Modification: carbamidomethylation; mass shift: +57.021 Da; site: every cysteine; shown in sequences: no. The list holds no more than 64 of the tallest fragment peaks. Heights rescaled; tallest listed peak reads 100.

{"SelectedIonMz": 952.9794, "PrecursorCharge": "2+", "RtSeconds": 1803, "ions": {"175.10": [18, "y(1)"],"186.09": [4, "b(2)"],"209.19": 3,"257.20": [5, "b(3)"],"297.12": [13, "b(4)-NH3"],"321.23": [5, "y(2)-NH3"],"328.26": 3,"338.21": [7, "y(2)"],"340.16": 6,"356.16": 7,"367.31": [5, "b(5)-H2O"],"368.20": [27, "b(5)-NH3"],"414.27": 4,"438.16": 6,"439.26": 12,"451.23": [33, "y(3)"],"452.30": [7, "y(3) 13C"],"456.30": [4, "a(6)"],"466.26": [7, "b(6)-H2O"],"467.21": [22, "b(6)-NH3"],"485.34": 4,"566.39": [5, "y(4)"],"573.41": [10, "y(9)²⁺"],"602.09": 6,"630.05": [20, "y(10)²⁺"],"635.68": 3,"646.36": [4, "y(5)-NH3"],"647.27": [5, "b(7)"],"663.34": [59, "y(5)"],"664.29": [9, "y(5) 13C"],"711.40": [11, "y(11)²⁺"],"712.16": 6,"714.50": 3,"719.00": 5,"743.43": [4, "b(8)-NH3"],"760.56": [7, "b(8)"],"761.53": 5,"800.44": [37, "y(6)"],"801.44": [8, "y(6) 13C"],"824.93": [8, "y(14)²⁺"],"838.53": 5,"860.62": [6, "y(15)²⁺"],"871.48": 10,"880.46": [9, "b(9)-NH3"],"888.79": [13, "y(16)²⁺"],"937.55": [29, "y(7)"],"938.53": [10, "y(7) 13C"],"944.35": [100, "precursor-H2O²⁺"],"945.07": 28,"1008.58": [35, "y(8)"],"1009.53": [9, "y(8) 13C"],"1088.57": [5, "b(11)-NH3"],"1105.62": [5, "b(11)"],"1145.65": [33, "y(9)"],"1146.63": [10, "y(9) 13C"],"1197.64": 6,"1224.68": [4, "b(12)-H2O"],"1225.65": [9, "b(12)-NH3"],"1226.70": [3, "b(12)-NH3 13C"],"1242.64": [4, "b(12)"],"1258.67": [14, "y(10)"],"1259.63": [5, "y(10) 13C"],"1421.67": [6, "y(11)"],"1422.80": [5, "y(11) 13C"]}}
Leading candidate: QGAGAVYLHAHHPDIYR [almost certain]
PTMs: none; Calculated monoisotopic mass: 1903.9442 Da; Error: +0.0 ppm; Matched intensity: 84%; Cleavages seen: 14 of 16; Source protein: Ribonucleoside-diphosphate reductase subunit alpha 1 (nrdE1, P0CG99); Taxon: Mycolicibacterium smegmatis; Residues the ladder does not order: G4-V6

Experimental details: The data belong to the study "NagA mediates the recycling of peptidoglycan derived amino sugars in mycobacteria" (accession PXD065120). In terms of species, the sample is from Mycolicibacterium smegmatis. Recorded for this sample: material: whole cells; medium: Middlebrook 7H9; time: mid-exponential phase (OD600 0.8); genotype: nagA deletion mutant. Proteins were cut into peptides with trypsin. The instrument was Orbitrap Fusion. Fragments were measured at unit resolution, so match them within 0.5 m/z.